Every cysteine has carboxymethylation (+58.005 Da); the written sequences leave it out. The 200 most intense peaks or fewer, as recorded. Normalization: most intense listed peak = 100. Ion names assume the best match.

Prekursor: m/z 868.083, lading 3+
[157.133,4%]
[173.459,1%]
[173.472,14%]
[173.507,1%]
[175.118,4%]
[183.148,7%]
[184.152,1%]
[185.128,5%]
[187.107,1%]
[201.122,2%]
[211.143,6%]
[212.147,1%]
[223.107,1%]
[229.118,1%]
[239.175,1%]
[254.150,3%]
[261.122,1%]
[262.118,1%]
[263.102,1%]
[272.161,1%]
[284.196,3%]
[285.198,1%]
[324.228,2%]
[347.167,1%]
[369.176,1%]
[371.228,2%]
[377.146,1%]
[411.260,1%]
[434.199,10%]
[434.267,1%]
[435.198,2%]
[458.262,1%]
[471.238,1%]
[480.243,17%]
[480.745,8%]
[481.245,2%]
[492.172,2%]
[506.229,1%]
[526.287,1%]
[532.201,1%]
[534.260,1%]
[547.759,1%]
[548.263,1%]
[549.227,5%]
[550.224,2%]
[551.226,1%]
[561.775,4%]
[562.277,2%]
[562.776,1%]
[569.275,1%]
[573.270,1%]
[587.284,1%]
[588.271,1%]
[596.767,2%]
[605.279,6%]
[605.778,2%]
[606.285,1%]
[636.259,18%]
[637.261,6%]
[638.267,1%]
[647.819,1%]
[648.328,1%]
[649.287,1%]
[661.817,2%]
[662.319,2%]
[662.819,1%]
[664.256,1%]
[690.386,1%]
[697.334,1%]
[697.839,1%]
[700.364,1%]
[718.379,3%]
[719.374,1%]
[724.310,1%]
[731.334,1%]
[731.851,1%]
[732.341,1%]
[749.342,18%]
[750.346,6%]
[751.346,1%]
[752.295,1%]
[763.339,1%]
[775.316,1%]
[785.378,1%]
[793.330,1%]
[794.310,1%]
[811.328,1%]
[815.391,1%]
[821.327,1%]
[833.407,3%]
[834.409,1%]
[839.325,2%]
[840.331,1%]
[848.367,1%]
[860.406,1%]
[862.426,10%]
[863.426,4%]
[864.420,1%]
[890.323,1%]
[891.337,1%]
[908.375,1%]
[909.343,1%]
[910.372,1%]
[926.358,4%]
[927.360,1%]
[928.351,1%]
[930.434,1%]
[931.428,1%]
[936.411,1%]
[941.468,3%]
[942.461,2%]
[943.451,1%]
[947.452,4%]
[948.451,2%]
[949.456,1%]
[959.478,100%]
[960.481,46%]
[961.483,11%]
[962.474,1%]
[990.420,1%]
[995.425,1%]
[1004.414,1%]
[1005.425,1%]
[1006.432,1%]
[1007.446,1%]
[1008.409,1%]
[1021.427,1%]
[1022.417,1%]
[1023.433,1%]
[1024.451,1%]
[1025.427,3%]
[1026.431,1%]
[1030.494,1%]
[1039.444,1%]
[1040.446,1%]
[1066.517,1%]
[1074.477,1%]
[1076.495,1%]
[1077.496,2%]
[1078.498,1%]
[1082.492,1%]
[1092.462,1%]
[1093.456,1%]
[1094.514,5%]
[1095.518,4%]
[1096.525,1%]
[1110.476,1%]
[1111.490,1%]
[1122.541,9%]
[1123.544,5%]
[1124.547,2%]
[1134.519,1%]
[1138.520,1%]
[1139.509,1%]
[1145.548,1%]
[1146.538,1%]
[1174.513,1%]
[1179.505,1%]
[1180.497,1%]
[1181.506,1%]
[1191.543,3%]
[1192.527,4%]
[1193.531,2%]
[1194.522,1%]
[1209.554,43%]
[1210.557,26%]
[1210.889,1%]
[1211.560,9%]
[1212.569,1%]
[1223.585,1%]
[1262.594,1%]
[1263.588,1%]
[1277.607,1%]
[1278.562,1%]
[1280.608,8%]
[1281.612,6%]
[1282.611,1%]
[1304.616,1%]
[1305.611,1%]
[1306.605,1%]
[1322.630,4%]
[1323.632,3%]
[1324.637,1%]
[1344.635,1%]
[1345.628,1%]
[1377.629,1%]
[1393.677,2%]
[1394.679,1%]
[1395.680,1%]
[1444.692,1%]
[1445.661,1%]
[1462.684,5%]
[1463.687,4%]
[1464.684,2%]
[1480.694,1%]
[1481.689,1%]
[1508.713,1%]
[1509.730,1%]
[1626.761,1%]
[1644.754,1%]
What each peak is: {"175.12": "y1", "347.17": "y3", "434.20": "y4", "549.23": "y5", "636.26": "y6", "749.34": "y7", "862.43": "y8", "959.48": "y9", "480.24": "y9 2+", "1122.54": "y10", "561.78": "y10 2+", "1280.61": "y12", "1508.71": "y14", "185.13": "b2", "284.20": "b3", "371.23": "b4", "458.26": "b5", "718.38": "b7", "833.41": "b8", "947.45": "b9", "1094.51": "b10", "1209.55": "b11", "1322.63": "b12", "1393.68": "b13", "1480.69": "b14", "532.20": "y5-NH3", "731.33": "y7-H2O", "941.47": "y9-H2O", "471.24": "y9-H2O 2+", "1262.59": "y12-H2O", "587.28": "b6-H2O", "700.36": "b7-H2O", "815.39": "b8-H2O", "1077.50": "b10-NH3", "1145.55": "b11-CH4SO", "1191.54": "b11-H2O", "1192.53": "b11-NH3", "1304.62": "b12-H2O", "1305.61": "b12-NH3", "1462.68": "b14-H2O", "157.13": "a2", "690.39": "a7", "1066.52": "a10", "183.15": "int(PL-CO)", "187.11": "int(VS)", "201.12": "int(IS)", "211.14": "int(PL)", "229.12": "int(LD)", "254.15": "int(IAS-H2O)", "261.12": "int(YP)", "262.12": "int(NF)", "263.10": "int(FD)", "272.16": "int(IAS)", "324.23": "int(PLI)", "377.15": "int(DNF)", "411.26": "int(PLIS)", "492.17": "int(DNFD)", "526.29": "int(PLISD)", "184.15": "int(PL-CO) 13C", "212.15": "int(PL) 13C", "285.20": "b3 13C", "435.20": "y4 13C", "480.75": "y9 2+ 13C", "481.25": "y9 2+ 13C2", "562.28": "y10 2+ 13C", "562.78": "y10 2+ 13C2", "637.26": "y6 13C", "638.27": "y6 13C2", "750.35": "y7 13C", "751.35": "y7 13C2", "834.41": "b8 13C", "863.43": "y8 13C", "948.45": "b9 13C", "949.46": "b9 13C2", "960.48": "y9 13C", "961.48": "y9 13C2", "1078.50": "b10-NH3 13C", "1095.52": "b10 13C", "1096.53": "b10 13C2", "1123.54": "y10 13C", "1124.55": "y10 13C2", "1193.53": "b11-NH3 13C", "1210.56": "b11 13C", "1211.56": "b11 13C2", "1212.57": "b11 13C3", "1263.59": "y12-H2O 13C", "1281.61": "y12 13C", "1282.61": "y12 13C2", "1306.61": "b12-NH3 13C", "1323.63": "b12 13C", "1324.64": "b12 13C2", "1394.68": "b13 13C", "1395.68": "b13 13C2", "1463.69": "b14-H2O 13C", "1464.68": "b14-H2O 13C2", "1481.69": "b14 13C"}
Possible peptides: {"ALVSSM(+15.99)LDNFDIASYPLISDSGDR": "high"}
PTMs: oxidation on M6; Theoretical neutral mass: 2601.2268 Da; Explained intensity: 81%; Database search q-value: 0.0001; Neutral mass: 2601.227 Da; Order not fixed by the main ion series: A1-L2, M6-L7, G22-D23

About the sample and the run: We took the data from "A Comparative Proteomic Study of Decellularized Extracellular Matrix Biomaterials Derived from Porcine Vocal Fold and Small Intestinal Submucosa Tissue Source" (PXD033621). In terms of species, the sample is from Sus scrofa. Experimental condition: material: small intestinal submucosa; treatment: decellularized (commercial). Cleavage enzyme: trypsin. Instrument = Orbitrap Fusion.